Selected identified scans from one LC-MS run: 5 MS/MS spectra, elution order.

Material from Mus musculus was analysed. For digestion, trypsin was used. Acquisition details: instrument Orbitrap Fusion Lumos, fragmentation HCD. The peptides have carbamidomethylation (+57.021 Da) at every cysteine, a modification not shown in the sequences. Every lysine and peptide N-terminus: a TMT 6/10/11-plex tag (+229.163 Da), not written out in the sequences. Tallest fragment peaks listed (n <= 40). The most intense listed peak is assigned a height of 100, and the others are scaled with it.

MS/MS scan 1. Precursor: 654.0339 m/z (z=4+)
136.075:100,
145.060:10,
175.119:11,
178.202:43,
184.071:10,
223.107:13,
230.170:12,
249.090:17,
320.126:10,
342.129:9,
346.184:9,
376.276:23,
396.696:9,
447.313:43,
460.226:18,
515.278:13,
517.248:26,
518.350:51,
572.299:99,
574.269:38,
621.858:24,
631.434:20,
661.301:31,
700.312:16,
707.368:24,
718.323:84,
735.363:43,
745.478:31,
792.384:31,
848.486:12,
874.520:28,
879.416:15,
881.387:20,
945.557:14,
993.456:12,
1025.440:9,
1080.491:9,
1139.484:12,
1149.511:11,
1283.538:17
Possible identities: {"GGGGGGYGSGGSSYGSGGGSYGSGGGGGGGR": 0.99}
Theoretical neutral mass: 2612.1075 Da; Matched intensity: 65%
Annotation:
imm Y	136.075
internal-GS	145.060
y_1	175.119
intact tag	230.170
y_4	346.184
y_6	460.226
b_5	515.278
y_7	517.248
b_6	572.299
y_8	574.269
y_9	661.301
y_10-H2O	700.312
a_7	707.368
y_10	718.323
b_7	735.363
b_8	792.384
b_9	879.416
y_11	881.387
b_11	993.456
y_13	1025.440
b_12	1080.491
y_15	1139.484
b_13-H2O	1149.511
y_17	1283.538

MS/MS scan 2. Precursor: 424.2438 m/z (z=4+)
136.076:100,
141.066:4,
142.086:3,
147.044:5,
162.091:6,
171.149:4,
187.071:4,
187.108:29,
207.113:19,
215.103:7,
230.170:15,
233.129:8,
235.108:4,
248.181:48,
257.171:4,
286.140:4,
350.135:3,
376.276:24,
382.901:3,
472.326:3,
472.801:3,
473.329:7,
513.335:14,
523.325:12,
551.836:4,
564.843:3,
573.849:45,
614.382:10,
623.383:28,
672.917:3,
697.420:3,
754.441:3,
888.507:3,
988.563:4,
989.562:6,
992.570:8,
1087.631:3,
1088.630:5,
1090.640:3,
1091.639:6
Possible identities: {"YADVVTTTTHK": 0.90}
Theoretical neutral mass: 1692.9452 Da; Matched intensity: 37%
Annotation:
imm Y	136.076
intact tag	230.170
y_2^2	257.171
internal-ADV	286.140
y_1	376.276
y_2	513.335
y_3	614.382
y_4-H2O	697.420

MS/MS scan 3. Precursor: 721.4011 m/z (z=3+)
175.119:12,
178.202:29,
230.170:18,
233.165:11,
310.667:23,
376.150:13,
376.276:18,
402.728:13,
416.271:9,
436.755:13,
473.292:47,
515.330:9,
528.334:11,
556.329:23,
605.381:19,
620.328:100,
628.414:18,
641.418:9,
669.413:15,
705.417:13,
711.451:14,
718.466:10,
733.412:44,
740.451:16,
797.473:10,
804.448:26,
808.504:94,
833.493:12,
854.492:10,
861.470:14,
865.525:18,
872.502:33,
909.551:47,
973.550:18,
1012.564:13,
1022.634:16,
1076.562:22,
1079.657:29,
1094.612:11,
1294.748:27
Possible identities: {"SVGM(+15.99)IAGGTGITPM(+15.99)LQVIR": 0.99}
Theoretical neutral mass: 2161.1802 Da; Matched intensity: 79%
Annotation:
y_1	175.119
intact tag	230.170
b_2	416.271
y_7^2	436.755
b_3	473.292
y_4	515.330
b_4-CH4SO	556.329
b_4	620.328
y_5	628.414
b_5-CH4SO	669.413
a_5	705.417
y_6-CH4SO	711.451
b_5	733.412
b_6-CH4SO	740.451
b_7-CH4SO	797.473
b_6	804.448
y_7-CH4SO	808.504
b_8-CH4SO	854.492
b_7	861.470
y_7	872.502
y_8-CH4SO	909.551
y_8	973.550
b_10-CH4SO	1012.564
y_9-CH4SO	1022.634
b_10	1076.562
y_10-CH4SO	1079.657
y_13-CH4SO	1294.748

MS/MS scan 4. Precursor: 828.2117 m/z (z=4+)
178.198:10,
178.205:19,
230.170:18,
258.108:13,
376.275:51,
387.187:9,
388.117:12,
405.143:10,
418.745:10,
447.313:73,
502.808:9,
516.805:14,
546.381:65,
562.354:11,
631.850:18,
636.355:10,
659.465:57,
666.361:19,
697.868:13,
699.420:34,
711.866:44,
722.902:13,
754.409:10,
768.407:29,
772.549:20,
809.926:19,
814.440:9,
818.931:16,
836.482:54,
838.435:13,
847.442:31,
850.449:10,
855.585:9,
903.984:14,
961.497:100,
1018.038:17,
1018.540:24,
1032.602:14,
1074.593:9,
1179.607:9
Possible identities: {"LQVEHPVTECITGLDLVQEM(+15.99)ILVAK": 0.99}
Theoretical neutral mass: 3308.8130 Da; Matched intensity: 83%
Annotation:
intact tag	230.170
internal-QE	258.108
y_1	376.275
internal-TGLD	387.187
internal-QEM(+15.99)	405.143
b_5^2	418.745
y_2	447.313
b_7^2	516.805
y_3	546.381
b_9^2	631.850
y_4	659.465
b_4	699.420
b_10^2	711.866
b_11^2	768.407
y_5	772.549
b_12-H2O^2	809.926
b_12^2	818.931
b_5	836.482
b_13-H2O^2	838.435
b_13^2	847.442
y_6-CH4SO	855.585
b_14^2	903.984
b_15^2	961.497
b_16^2	1018.038
b_16^2+i	1018.540
b_7	1032.602

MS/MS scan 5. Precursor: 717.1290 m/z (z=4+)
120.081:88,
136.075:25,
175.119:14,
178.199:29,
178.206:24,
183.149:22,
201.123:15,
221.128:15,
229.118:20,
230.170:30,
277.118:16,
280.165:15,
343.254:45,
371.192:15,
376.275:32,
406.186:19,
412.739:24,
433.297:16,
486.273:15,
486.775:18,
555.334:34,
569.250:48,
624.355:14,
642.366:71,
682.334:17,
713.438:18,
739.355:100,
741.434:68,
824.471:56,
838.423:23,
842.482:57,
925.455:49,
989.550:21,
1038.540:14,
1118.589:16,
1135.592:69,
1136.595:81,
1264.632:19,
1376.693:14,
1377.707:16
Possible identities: {"LPDSVTFEEGALIEPLSVGIYACR": 0.99}
Theoretical neutral mass: 2864.4833 Da; Matched intensity: 81%
Annotation:
imm F	120.081
imm Y	136.075
y_1	175.119
internal-VT	201.123
intact tag	230.170
internal-FE	277.118
b_1	343.254
internal-EGAL	371.192
y_3	406.186
b_3	555.334
y_4	569.250
b_4-H2O	624.355
b_4	642.366
y_5	682.334
a_5	713.438
y_6	739.355
b_5	741.434
b_6-H2O	824.471
y_7	838.423
b_6	842.482
y_8	925.455
b_7	989.550
y_9	1038.540
b_8	1118.589
y_10	1135.592
y_10+i	1136.595
y_11	1264.632
y_12	1377.707